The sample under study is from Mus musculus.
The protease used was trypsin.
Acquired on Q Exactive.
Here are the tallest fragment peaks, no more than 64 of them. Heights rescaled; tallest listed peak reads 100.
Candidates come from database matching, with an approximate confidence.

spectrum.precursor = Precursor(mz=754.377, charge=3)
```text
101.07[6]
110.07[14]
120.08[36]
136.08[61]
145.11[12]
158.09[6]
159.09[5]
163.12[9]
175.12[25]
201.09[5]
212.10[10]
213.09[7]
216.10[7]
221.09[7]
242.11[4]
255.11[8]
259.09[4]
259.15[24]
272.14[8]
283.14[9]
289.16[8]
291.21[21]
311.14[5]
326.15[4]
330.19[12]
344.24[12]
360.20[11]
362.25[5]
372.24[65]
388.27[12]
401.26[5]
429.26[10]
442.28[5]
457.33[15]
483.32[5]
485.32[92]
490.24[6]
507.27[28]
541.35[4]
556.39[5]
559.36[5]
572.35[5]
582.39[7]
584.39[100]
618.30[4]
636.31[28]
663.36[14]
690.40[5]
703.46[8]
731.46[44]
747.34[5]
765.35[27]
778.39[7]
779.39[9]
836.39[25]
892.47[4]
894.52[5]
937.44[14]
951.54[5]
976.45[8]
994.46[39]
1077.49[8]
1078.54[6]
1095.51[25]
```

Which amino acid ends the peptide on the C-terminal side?
Arginine, symbol R.

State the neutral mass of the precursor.
2260.109 Da, calculated as (m/z − 1.00728) × 3.

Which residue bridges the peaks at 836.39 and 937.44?
The residue matching the gap of 101.05 is threonine (T), residue mass 101.05.

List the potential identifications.
[iTRAQ4plex]-NIIVFYGSQTGTAEEFANR (0.99)

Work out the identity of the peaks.
101.07 (immonium Q), 120.08 (immonium F), 136.08 (immonium Y), 145.11 (tag ion), 158.09 (y1-NH3), 175.12 (y1), 201.09 (internal AE), 216.10 (internal SQ), 221.09 (internal YG), 259.09 (internal EE), 259.15 (b1), 272.14 (y2-NH3), 283.14 (internal FY-CO), 289.16 (y2), 311.14 (internal FY), 344.24 (a2), 360.20 (y3), 372.24 (b2), 457.33 (a3), 485.32 (b3), 490.24 (y4-NH3), 507.27 (y4), 556.39 (a4), 584.39 (b4), 618.30 (y5-H2O), 636.31 (y5), 703.46 (a5), 731.46 (b5), 747.34 (y6-H2O), 765.35 (y6), 836.39 (y7), 894.52 (b6), 937.44 (y8), 951.54 (b7), 976.45 (y9-H2O), 994.46 (y9), 1077.49 (y10-H2O), 1095.51 (y10)

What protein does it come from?
NADPH--cytochrome P450 reductase (Por, P37040), residues 79 to 97.

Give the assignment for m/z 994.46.
Identity of m/z 994.46: y9 - the last 9 residues (GTAEEFANR), charge 1+.

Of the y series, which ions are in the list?
y1, y2, y3, y4, y5, y6, y7, y8, y9 and y10.